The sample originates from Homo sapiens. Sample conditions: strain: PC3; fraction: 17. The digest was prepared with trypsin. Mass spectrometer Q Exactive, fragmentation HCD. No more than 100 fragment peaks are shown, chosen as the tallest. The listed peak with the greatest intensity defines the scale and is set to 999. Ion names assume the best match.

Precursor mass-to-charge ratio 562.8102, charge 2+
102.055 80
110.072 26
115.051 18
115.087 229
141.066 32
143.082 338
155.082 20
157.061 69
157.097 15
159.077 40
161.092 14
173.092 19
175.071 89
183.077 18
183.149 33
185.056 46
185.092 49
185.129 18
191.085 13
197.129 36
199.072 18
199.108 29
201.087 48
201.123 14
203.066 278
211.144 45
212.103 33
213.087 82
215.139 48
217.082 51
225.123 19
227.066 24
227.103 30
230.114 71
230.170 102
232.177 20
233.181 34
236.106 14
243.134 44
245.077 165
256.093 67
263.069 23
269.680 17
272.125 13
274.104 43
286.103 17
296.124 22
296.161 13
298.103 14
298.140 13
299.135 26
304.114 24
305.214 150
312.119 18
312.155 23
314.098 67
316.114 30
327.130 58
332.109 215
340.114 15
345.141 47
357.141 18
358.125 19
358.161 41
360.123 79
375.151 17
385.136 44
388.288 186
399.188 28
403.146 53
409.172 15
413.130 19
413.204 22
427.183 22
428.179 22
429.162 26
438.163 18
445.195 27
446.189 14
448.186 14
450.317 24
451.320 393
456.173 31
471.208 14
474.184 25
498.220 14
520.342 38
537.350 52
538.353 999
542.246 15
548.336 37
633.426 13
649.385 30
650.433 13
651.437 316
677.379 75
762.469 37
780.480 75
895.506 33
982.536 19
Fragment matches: imm. E 102.055, a2 115.087, int. AS-H2O 141.066, b2 143.082, int. AS 159.077, int. SD-CO 175.071, int. SD-H2O 185.056, int. LS 201.123, int. SD 203.066, b3-H2O 212.103, int. EL-CO 215.139, int. DE-CO 217.082, int. EL-H2O 225.123, int. DE-H2O 227.066, b3 230.114, int. EL 243.134, int. DE 245.077, int. ASD-H2O 256.093, int. ASD 274.104, cleaved tag 305.214, int. SDE-H2O 314.098, b4-H2O 327.130, int. SDE 332.109, b4 345.141, int. DEL 358.161, int. ASDE 403.146, int. SDEL 445.195, a5 446.189, y1 451.320, b5-H2O 456.173, b5 474.184, y2-H2O 520.342, y2 538.353, y3-H2O 633.426, y3 651.437, y4-H2O 762.469, y4 780.480, y5 895.506, y6 982.536
Sequence: AASDELSK[TMTpro], 99%
Mods: a TMTpro tag on K8
Intensity explained: 70%
Protein match: Vinculin (VCL, P18206)
Position in protein: 785-792
Protein's organism: Homo sapiens
Order not fixed by the main ion series: none